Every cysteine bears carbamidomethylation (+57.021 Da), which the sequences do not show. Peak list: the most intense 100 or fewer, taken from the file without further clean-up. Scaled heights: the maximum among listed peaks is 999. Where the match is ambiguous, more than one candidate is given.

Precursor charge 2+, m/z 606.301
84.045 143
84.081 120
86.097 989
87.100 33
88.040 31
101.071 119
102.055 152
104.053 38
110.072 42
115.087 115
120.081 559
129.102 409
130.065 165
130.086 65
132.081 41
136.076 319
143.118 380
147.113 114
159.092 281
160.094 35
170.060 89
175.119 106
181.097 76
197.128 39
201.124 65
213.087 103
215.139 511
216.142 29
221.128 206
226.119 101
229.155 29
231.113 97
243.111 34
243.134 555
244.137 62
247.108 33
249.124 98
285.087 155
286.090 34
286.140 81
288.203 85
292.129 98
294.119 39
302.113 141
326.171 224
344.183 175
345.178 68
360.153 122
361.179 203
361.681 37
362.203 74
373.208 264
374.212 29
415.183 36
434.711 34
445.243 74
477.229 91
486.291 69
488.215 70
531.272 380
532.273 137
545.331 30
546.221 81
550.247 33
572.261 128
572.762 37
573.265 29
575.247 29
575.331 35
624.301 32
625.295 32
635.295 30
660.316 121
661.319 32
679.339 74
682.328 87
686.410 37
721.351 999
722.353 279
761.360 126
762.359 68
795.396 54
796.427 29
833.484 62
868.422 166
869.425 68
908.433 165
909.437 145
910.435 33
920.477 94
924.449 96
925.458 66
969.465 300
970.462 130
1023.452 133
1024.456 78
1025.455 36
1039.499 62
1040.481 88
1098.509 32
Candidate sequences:
- LETFPFDQSK | confident, 99%
PTMs: none; Calculated monoisotopic mass: 1210.5870 Da; Explained intensity: 56%; Backbone bonds with an ion: 8 of 9; Source protein: Sulfide:quinone oxidoreductase, mitochondrial (SQOR, Q9Y6N5); Precursor neutral mass: 1210.587 Da; Order not fixed by the main ion series: Q8-S9
Peak labels: 147.11 y1, 362.20 y3, 477.23 y4, 624.30 y5, 721.35 y6, 361.18 y6++, 868.42 y7, 434.71 y7++, 969.47 y8, 1098.51 y9, 243.13 b2, 344.18 b3, 129.10 y1-H2O, 130.09 y1-NH3, 345.18 y3-NH3, 326.17 b3-H2O, 215.14 a2, 221.13 TF-CO internal, 231.11 TF-H2O internal, 249.12 TF internal, 360.15 PFD internal, 488.22 PFDQ internal, 575.25 PFDQS internal, 84.05 imm(E-H2O), 84.08 imm(K-NH3), 86.10 imm(L/I), 88.04 imm(D), 101.07 imm(Q), 102.06 imm(E), 120.08 imm(F), 87.10 imm(L/I) 13C, 216.14 a2 13C, 244.14 b2 13C, 361.68 y6++ 13C, 722.35 y6 13C, 869.43 y7 13C, 970.46 y8 13C

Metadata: The analysed material came from Homo sapiens. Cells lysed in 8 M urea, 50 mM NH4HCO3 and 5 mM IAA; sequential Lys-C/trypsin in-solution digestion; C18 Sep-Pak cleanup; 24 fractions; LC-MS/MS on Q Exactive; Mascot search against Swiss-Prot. Sample conditions: run type: fraction series; strain: Hep3B; material: cells; health: hepatocellular carcinoma; method: Q Exactive, data-dependent LC-MS/MS; fraction: fraction 4. Fragmented by HCD.